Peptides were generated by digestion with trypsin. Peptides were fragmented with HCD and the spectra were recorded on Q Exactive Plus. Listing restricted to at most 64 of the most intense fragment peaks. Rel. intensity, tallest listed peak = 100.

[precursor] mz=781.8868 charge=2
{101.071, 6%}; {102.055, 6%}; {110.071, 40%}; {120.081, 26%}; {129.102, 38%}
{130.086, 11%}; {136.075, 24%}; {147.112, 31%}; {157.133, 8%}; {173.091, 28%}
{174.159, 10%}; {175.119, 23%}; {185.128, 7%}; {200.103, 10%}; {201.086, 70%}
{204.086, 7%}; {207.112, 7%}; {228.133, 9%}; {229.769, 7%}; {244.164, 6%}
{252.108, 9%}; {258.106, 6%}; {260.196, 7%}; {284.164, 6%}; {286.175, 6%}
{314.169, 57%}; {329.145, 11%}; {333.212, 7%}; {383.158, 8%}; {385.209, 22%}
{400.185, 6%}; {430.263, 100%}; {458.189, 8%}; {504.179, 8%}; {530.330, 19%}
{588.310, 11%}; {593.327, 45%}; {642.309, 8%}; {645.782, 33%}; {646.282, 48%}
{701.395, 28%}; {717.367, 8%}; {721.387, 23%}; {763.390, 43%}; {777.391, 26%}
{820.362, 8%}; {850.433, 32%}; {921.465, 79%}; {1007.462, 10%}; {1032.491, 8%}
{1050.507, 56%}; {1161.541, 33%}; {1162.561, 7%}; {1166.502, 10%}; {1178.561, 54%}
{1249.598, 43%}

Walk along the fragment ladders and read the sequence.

The precursor at m/z 781.8868, charge 2+, has a neutral mass of 1561.759 Da.

y series | from C-terminus | start H2O + H+ (19.018):
y1 147.112: +128.094 = K
y3 333.212: +186.100 = a gap that may be S + V (this step gives no order)
y4 430.263: +97.051 = P
y5 593.327: +163.064 = Y
y6 721.387: +128.060 = Q
y7 850.433: +129.046 = E
y8 921.465: +71.032 = A
y9 1050.507: +129.042 = E
y10 1178.561: +128.054 = Q
y11 1249.598: +71.037 = A
What remains between the final y ion and the whole peptide (MH+)? 313.17 = residues not identified by this step

Start at 1.007 (a proton) and follow the b series from the N-terminus:
b2 201.086: +200.079 = a gap that may be A + E, or C + P (this step gives no order)
b3 314.169: +113.083 = L/I
b4 385.209: +71.040 = A
b6 642.309: +257.100 = a gap that may be A + W, or E + Q (this step gives no order)

Reading, N- to C-terminus: [200.079]LAQEAEQYP[186.100]K (unresolved stretches are given as masses). Leu and Ile weigh the same, so both are written L.

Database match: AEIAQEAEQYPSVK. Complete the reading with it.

AE accounts for the 200.079 gap (calc. 200.080).
SV accounts for the 186.100 gap (calc. 186.100).
The whole peptide comes to 1561.762 Da, against 1561.759 measured.

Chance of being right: 99%
Fragment matches:
101.071 → imm. Q
102.055 → imm. E
129.102 → y1-H2O
130.086 → y1-NH3
136.075 → imm. Y
147.112 → y1
157.133 → IA-CO internal
173.091 → a2
185.128 → IA internal
200.103 → AQ internal
201.086 → b2
258.106 → QE internal
286.175 → a3
314.169 → b3
329.145 → AQE internal
333.212 → y3
385.209 → b4
430.263 → y4
458.189 → QEAE internal
593.327 → y5
642.309 → b6
721.387 → y6
850.433 → y7
921.465 → y8
1032.491 → y9-H2O
1050.507 → y9
1161.541 → y10-NH3
1178.561 → y10
1249.598 → y11